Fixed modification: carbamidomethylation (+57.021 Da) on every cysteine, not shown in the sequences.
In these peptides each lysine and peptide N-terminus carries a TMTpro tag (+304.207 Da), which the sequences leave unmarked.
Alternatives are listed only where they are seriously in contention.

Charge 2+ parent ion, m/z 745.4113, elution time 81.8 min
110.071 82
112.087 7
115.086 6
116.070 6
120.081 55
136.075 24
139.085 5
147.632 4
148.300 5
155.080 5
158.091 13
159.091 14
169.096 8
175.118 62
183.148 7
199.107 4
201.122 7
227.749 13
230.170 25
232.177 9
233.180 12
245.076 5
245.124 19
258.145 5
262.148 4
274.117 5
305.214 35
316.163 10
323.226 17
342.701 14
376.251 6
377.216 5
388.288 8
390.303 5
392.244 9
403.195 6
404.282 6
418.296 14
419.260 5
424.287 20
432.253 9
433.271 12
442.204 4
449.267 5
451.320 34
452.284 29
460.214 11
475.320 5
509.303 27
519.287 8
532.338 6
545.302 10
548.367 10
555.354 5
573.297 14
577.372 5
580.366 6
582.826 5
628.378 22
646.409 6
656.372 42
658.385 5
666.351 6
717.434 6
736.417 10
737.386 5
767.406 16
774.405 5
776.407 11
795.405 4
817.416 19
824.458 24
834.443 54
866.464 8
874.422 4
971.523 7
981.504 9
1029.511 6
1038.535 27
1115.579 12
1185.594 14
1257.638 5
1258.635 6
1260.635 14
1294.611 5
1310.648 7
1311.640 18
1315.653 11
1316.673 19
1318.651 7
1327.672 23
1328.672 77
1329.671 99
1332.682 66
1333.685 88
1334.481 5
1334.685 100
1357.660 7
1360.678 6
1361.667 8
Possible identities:
  FGFPAFSGISR, 99%
Formula: C65[13C]7H105N15[15N]2O17 | Calculated monoisotopic mass: 1488.8050 Da | Error: +2.1 ppm | Matched intensity: 34% | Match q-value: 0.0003 | Protein match: Biliverdin reductase A (BLVRA, P53004) | Neutral mass: 1488.808 Da | Order not fixed by the main ion series: none
Assigned peaks:
112.087  imm R-NH3
120.081  imm F
158.091  y1-NH3+
175.118  y1+
245.124  y2-NH3+
258.145  internal SGI
262.148  y2+
305.214  cleaved tag
316.163  internal FPA
403.195  internal PAFS
424.287  a1+
432.253  y4+
452.284  b1+
460.214  internal PAFSG
509.303  b2+
519.287  y5+
573.297  internal PAFSGI
628.378  a3+
656.372  b3+
666.351  y6+
737.386  y7+
817.416  y8-NH3+
824.458  b5+
834.443  y8+
971.523  b6+
981.504  y9+
1038.535  y10+
1115.579  b8+

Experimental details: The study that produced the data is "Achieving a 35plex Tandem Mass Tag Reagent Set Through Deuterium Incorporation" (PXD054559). The sample is from Homo sapiens. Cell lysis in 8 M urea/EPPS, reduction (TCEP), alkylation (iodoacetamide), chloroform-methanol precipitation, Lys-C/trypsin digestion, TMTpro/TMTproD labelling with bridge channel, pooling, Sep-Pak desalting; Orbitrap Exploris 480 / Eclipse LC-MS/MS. Experimental condition: material: cells. Digested with trypsin. These are HCD spectra.